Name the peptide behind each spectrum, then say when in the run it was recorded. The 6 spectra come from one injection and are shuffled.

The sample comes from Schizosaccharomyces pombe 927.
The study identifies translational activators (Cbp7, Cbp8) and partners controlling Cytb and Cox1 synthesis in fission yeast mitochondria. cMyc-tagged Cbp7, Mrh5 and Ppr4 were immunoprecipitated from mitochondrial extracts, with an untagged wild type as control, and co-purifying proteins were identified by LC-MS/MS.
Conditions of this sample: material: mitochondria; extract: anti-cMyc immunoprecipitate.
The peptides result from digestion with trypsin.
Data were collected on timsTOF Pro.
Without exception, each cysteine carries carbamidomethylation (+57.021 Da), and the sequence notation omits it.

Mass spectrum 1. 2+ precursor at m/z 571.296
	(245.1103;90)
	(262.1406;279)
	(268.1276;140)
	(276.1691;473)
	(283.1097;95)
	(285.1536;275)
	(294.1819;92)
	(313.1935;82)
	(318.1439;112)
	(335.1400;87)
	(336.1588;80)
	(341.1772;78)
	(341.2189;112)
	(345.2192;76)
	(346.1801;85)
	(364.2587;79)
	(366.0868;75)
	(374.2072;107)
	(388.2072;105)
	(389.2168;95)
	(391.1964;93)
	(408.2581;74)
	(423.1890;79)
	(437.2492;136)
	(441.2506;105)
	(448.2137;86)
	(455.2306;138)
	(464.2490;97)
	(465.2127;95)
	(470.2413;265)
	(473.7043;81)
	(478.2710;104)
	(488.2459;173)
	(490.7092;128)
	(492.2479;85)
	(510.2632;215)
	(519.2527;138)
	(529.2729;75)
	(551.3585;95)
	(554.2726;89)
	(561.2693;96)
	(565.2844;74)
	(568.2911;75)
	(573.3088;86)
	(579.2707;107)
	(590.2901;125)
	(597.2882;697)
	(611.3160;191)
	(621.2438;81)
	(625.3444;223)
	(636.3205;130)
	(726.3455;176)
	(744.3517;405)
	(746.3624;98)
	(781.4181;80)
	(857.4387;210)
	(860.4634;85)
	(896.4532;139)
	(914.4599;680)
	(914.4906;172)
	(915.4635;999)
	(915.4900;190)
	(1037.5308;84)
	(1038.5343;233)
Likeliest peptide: NLGLFSTFKD
Posterior probability: 99%
Peaks accounted for: y2-NH3 at 245.11 | y2 at 262.14 | b3-NH3 at 268.13 | b3 at 285.15 | y3-H2O at 391.20 | int(STFK) at 464.25 | y4-H2O at 492.25 | y4 at 510.26 | y5-H2O at 579.27 | y5 at 597.29 | y6-H2O at 726.35 | y6 at 744.35 | y7 at 857.44 | y8-H2O at 896.45 | y8 at 914.46
RT (min): 78.2

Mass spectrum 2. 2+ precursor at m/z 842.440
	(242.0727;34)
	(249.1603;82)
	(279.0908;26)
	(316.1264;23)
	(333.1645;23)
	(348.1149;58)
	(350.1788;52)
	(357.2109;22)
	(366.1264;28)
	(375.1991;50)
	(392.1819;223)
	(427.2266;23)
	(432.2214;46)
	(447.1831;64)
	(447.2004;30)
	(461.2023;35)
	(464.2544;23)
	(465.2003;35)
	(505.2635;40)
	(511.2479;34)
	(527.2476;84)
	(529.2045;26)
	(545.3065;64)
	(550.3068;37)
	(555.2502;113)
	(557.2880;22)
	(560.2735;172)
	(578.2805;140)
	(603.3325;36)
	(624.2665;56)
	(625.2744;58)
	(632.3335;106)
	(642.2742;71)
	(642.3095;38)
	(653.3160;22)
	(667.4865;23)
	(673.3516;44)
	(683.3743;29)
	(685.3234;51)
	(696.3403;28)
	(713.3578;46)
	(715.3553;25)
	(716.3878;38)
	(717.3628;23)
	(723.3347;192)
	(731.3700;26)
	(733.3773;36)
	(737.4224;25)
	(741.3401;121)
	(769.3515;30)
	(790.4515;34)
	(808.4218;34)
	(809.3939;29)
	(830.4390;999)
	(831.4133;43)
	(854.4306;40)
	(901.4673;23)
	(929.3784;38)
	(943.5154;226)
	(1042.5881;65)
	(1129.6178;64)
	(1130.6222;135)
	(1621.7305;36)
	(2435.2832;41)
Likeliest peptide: YIDYSVIPTSLGGGNK
Posterior probability: 99%
Peaks accounted for: a2 at 249.16 | int(DYS) at 366.13 | y4 at 375.20 | b3 at 392.18 | y5 at 432.22 | int(DYSV) at 465.20 | a4 at 527.25 | y6 at 545.31 | b4 at 555.25 | b5-H2O at 624.27 | y7 at 632.33 | b5 at 642.27 | b6-H2O at 723.33 | y8 at 733.38 | b6 at 741.34 | y9 at 830.44 | b7 at 854.43 | y10 at 943.52 | y11 at 1042.59 | y12 at 1129.62
RT (min): 77.6

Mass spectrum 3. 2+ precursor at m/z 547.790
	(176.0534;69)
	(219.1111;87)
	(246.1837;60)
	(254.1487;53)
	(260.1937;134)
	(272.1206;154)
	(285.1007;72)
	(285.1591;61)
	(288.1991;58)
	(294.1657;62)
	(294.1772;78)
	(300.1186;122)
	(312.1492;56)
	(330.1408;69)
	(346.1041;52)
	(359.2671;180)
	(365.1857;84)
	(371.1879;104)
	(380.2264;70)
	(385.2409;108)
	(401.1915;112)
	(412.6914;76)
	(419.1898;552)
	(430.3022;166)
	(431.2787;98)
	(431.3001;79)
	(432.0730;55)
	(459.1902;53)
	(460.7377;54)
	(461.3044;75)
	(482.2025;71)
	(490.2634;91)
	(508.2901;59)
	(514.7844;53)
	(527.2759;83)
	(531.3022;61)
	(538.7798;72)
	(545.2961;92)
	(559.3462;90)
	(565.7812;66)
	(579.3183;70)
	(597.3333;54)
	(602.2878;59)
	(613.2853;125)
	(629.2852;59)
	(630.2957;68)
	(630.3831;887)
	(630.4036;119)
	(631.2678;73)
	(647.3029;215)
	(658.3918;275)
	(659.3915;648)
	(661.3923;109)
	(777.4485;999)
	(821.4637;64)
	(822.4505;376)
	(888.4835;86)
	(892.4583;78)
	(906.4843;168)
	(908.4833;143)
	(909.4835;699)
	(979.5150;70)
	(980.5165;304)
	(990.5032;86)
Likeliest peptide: STEFAEAVLK
Posterior probability: 99%
Peaks accounted for: y2 at 260.19 | b3-H2O at 300.12 | y3 at 359.27 | y7-H2O²⁺ at 380.23 | int(FAEA) at 419.19 | y4 at 430.30 | parent-H2O²⁺ at 538.78 | y5 at 559.35 | y6 at 630.38 | y7 at 777.45 | y8-H2O at 888.48 | y8 at 906.48 | y9-NH3 at 990.50
RT (min): 60.4

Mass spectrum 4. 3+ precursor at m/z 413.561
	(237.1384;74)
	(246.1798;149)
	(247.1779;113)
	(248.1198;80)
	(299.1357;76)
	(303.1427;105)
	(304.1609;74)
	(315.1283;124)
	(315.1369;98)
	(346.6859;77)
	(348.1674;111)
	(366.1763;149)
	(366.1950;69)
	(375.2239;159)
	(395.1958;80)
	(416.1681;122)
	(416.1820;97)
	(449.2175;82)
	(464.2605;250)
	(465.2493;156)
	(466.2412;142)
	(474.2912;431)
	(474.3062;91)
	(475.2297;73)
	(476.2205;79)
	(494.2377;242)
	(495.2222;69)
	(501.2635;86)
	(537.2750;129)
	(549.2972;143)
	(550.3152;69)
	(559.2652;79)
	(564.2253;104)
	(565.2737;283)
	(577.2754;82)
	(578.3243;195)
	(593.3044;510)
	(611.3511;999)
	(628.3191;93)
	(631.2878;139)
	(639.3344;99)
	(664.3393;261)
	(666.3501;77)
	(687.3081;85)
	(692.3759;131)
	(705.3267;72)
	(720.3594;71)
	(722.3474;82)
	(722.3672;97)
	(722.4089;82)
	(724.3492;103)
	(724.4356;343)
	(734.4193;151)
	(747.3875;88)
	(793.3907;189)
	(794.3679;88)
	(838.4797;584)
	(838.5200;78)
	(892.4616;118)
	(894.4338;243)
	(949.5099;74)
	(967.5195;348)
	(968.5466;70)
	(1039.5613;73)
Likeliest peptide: VTAENIHVEVK
Posterior probability: 99%
Peaks accounted for: y2 at 246.18 | int(AEN) at 315.13 | int(HVE-H2O) at 348.17 | int(HVE) at 366.18 | y3 at 375.22 | int(NIHV) at 464.26 | y4 at 474.29 | int(ENIH) at 494.24 | y5 at 611.35 | y6 at 724.44 | y7 at 838.48 | y8-H2O at 949.51 | y8 at 967.52
RT (min): 43.4

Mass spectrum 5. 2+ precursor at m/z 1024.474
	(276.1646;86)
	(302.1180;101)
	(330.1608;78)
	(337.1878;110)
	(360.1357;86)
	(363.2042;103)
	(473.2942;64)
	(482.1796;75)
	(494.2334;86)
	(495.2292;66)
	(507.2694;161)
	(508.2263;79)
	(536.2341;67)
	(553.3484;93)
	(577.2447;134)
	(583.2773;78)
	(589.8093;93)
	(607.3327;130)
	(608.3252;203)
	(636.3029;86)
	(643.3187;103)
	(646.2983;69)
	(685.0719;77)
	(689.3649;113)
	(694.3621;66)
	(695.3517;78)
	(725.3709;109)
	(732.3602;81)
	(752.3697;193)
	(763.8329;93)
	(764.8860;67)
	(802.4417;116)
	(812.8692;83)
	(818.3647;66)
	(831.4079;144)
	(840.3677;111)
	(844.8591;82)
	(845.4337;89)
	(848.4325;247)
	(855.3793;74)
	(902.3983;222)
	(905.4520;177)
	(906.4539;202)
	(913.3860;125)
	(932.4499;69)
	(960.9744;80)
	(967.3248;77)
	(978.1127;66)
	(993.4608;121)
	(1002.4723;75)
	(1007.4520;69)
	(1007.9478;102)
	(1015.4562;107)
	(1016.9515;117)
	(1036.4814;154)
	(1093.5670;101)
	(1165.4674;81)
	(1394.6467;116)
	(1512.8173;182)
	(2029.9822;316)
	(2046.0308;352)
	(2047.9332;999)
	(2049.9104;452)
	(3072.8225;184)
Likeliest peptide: FVIM(+15.99)M(+15.99)VSDGMGPGSLSMTR
Posterior probability: 99%
Peaks accounted for: y2 at 276.16 | y4 at 494.23 | b4 at 507.27 | y5 at 607.33 | y6 at 694.36 | y8-NH3 at 831.41 | y16²⁺ at 844.86 | y8 at 848.43 | y9 at 905.45 | y9 isotope at 906.45 | parent-H2O²⁺ at 1015.46 | y10 at 1036.48 | y14 at 1394.65 | parent at 2047.93
RT (min): 79.5

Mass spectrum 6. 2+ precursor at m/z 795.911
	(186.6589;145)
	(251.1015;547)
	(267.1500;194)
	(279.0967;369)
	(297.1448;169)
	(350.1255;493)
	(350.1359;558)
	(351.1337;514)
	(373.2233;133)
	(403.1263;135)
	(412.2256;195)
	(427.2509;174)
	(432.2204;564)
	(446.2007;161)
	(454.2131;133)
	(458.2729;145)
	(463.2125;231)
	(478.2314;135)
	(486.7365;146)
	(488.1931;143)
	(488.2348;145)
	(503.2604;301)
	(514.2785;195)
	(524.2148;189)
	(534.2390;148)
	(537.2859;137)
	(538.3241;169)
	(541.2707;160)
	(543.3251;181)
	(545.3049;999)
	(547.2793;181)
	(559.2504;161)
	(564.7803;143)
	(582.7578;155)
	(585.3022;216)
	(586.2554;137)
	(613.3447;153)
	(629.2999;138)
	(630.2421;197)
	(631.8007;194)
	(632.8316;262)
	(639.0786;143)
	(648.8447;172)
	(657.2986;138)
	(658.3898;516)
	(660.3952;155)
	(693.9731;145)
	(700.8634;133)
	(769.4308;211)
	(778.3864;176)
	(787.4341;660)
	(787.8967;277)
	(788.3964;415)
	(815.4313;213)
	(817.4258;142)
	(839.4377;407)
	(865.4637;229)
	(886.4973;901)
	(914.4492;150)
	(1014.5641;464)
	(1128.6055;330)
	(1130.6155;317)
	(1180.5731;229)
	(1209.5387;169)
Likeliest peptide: DYALNQVEILQER
Posterior probability: 99%
Peaks accounted for: a2 at 251.10 | b2 at 279.10 | b3 at 350.14 | y3 at 432.22 | b4 at 463.21 | y4 at 545.30 | b5-H2O at 559.25 | y5 at 658.39 | y6-H2O at 769.43 | y6 at 787.43 | y7 at 886.50 | y8 at 1014.56 | y9 at 1128.61
RT (min): 77.1